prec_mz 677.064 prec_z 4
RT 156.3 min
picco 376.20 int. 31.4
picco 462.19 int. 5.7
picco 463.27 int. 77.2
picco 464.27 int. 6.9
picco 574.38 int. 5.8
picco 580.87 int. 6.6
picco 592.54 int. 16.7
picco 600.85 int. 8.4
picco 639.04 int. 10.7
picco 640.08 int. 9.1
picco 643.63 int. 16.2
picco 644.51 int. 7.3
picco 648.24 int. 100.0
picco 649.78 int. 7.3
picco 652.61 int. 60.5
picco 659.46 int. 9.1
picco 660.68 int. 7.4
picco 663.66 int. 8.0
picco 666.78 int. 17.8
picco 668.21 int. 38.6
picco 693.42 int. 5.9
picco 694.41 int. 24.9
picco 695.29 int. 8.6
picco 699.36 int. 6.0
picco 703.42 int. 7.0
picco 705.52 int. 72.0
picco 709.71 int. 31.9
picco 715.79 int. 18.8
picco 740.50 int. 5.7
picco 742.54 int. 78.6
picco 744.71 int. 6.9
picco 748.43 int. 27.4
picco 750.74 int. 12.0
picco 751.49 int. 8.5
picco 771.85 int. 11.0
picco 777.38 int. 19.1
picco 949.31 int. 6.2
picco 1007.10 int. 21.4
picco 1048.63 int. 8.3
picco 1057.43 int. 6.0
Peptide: [TMT6plex]-QLHIEGAS[Phospho]LELS[Phospho]DDDTESK[TMT6plex]
Conf.: fairly high, 85%
Modified residues: a TMT 6/10/11-plex tag on the N-terminus, phosphorylation on S8, phosphorylation on S12 and a TMT 6/10/11-plex tag on K19; Share of listed intensity explained: 37%; Backbone bonds with an ion: 7 of 18; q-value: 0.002; Observed mass: 2704.227 Da
Annotated peaks:
- 376.20: y1
- 463.27: y2
- 592.54: y3
- 693.42: y4
- 462.19: y6^2+
- 694.41: b10^2+
- 949.31: b14^2+
- 1007.10: b15^2+
- 1057.43: b16^2+
- 574.38: y3-H2O
- 771.85: y11-H2O^2+
- 703.42: b4-H2O
- 580.87: b9-H3PO4^2+
- 1048.63: b16-H2O^2+
- 750.74: b11^2+ or y18-H3PO4^3+
- 652.61: parent-H3PO4^4+
- 464.27: y2 M+1

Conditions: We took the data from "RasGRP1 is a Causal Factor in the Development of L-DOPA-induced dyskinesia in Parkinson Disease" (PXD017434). Sample: Mus musculus. Experimental condition: material: striatum; treatment: L-DOPA; extract: phosphopeptide enrichment (Fe-NTA). Digestion was done with trypsin. MS instrument: Orbitrap Fusion | fragmentation: CID. MS2 resolution: low (0.5 m/z tolerance).